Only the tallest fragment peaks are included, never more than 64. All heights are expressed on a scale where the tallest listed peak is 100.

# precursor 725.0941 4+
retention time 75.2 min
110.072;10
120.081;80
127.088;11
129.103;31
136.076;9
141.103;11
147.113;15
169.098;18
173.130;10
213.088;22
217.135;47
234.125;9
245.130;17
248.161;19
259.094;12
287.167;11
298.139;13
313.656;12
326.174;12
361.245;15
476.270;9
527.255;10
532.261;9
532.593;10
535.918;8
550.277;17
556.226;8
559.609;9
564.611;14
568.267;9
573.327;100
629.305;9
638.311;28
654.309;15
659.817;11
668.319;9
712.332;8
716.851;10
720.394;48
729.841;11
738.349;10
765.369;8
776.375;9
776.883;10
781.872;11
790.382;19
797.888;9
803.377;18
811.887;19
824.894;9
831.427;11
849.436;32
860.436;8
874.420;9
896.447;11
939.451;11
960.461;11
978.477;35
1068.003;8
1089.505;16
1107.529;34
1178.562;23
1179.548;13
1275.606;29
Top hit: no peptide assigned
Measured neutral mass: 2896.347 Da

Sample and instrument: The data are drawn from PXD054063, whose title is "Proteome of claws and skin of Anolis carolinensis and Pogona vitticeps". Organisms in this study: Anolis carolinensis and Pogona vitticeps. Digested with trypsin. Fragmentation: HCD; instrument: Orbitrap Exploris 480.